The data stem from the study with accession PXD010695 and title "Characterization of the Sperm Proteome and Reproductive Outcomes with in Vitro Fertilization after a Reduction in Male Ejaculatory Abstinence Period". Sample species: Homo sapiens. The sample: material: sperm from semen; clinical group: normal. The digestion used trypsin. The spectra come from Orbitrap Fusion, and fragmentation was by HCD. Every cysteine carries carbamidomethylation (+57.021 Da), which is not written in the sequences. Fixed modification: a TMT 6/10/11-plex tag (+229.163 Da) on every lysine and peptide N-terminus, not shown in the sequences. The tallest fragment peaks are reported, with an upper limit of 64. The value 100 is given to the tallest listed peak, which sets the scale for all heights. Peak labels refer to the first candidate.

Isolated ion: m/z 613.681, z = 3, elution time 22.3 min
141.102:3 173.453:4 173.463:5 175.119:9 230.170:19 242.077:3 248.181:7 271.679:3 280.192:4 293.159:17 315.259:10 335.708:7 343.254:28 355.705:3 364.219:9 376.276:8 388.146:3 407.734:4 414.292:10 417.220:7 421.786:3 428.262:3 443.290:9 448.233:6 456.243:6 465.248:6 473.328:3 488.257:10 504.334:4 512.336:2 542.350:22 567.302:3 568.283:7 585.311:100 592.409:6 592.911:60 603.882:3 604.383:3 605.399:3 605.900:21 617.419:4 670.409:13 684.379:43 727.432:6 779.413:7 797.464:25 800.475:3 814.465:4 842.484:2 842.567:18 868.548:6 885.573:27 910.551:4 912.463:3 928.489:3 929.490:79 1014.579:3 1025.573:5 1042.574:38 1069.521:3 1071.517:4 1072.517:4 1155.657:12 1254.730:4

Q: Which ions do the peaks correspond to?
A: 175.12 -> y1; 230.17 -> tag ion; 293.16 -> y6^2; 315.26 -> a1; 343.25 -> b1; 388.15 -> internal QGSD; 414.29 -> b2; 417.22 -> y4; 488.26 -> y5; 542.35 -> b3; 568.28 -> y6-NH3; 585.31 -> y6; 670.41 -> b4; 684.38 -> y7; 727.43 -> b5; 797.46 -> y8; 814.47 -> b6; 910.55 -> y9; 912.46 -> b7-NH3; 929.49 -> b7; 1014.58 -> a8; 1025.57 -> y10; 1042.57 -> b8; 1155.66 -> b9; 1254.73 -> b10

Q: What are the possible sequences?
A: LAQQGSDLIVPAGGQR
Assignment confidence: 0.99

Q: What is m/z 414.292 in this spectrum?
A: For m/z 414.292, the assignment is b2: the first 2 residues (LA), charge 1+.